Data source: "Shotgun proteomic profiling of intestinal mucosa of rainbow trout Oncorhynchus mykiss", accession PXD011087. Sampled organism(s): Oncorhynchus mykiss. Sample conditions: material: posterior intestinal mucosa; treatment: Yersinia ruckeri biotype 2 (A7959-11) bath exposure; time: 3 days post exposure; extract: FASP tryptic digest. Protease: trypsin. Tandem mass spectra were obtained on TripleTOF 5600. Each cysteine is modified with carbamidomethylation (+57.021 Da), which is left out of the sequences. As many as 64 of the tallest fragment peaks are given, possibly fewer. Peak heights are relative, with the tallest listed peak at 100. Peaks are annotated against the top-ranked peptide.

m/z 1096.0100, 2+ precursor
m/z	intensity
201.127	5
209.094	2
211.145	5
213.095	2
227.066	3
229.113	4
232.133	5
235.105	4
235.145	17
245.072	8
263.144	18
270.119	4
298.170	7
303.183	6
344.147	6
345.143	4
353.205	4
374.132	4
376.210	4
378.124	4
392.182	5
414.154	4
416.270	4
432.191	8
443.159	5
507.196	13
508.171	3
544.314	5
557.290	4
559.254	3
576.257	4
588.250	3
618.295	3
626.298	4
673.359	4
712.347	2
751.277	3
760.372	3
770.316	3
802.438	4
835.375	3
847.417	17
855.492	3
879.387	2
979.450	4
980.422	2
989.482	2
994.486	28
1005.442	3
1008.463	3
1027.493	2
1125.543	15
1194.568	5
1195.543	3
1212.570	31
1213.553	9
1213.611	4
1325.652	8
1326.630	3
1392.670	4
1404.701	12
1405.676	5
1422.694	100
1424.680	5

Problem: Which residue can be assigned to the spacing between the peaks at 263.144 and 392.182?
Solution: The interval measures 129.038 and matches glutamate (E), residue mass 129.043.

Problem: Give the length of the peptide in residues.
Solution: 19 residues.

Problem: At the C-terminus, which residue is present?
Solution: That is arginine (R).

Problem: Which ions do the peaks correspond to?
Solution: 303.183 [y3] | 416.270 [y4] | 544.314 [y5] | 673.359 [y6] | 847.417 [y8] | 994.486 [y9] | 1125.543 [y10] | 1212.570 [y11] | 1325.652 [y12] | 1422.694 [y13] | 263.144 [b2] | 392.182 [b3] | 979.450 [b8] | 1194.568 [y11-H2O] | 1195.543 [y11-NH3] | 1404.701 [y13-H2O] | 1405.676 [y13-NH3] | 760.372 [y14-H2O++] | 235.145 [a2] | 211.145 [PL internal] | 344.147 [VED internal] | 345.143 [SEQ internal]

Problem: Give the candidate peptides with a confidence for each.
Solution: YVEDFDPLSMFSSEQIAGR
ID confidence: 0.99
Runners-up: none in contention

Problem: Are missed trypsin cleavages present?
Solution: Missed cleavages: none.

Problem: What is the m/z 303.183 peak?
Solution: You are looking at y3 at m/z 303.183, which corresponds to the last 3 residues (AGR), charge 1+.